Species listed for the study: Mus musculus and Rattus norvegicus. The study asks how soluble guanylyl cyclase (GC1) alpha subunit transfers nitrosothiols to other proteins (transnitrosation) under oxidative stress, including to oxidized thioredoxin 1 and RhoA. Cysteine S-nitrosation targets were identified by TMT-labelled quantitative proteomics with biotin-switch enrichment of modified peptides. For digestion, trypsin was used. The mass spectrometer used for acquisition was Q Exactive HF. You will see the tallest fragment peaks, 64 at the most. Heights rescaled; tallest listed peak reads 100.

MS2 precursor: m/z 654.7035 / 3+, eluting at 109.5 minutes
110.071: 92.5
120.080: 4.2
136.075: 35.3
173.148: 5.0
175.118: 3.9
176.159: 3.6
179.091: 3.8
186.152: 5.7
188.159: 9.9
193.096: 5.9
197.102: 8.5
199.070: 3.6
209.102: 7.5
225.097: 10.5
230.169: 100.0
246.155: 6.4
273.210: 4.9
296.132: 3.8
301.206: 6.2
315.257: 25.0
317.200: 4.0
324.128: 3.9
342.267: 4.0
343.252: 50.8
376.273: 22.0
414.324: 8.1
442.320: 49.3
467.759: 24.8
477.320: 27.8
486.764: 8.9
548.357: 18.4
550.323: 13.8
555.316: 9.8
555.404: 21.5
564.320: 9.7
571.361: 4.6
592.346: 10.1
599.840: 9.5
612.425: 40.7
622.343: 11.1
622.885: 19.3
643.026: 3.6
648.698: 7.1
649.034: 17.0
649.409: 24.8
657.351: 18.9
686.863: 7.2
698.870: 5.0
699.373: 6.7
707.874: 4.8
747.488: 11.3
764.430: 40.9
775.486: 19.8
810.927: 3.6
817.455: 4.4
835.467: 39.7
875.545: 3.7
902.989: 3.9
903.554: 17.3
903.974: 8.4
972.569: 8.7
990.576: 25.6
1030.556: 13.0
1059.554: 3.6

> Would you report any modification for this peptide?
Yes, this peptide carries a TMT 6/10/11-plex tag on the N-terminus and a TMT 6/10/11-plex tag on K14.

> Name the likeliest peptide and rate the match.
1. [+229.1629]-IVIGYQSHADTATK[+229.1629] - 99%

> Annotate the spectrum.
* 110.071 = Imm-H
* 136.075 = Imm-Y
* 197.102 = internal SH-CO
* 209.102 = internal HA
* 225.097 = internal SH
* 230.169 = cleaved tag
* 296.132 = internal SHA
* 315.257 = a1
* 324.128 = internal HAD
* 343.252 = b1
* 376.273 = y1
* 414.324 = a2
* 442.320 = b2
* 477.320 = y2
* 486.764 = y7(2+)
* 548.357 = y3
* 555.316 = b8-H2O(2+)
* 555.404 = b3
* 564.320 = b8(2+)
* 599.840 = b9(2+)
* 612.425 = b4
* 648.698 = precursor-H2O(3+)
* 649.034 = precursor-NH3(3+)
* 649.409 = y4
* 657.351 = b10(2+)
* 698.870 = b11-H2O(2+)
* 699.373 = b11-H2O(2+) M+1
* 707.874 = b11(2+)
* 747.488 = a5
* 764.430 = y5
* 775.486 = b5
* 817.455 = y6-H2O
* 835.467 = y6
* 972.569 = b7-H2O
* 990.576 = b7
* 1059.554 = y8

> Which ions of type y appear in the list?
y1, y2, y3, y4, y5, y6, y7 and y8.

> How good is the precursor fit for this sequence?
From the calculated m/z, 654.7069, an error of -5.1 ppm follows.

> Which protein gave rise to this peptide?
Eukaryotic translation initiation factor 4E (Eif4e, P63073, Mus musculus), residues 193 to 206; it is shared, with other genes numbering 1.

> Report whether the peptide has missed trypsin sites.
No site was missed.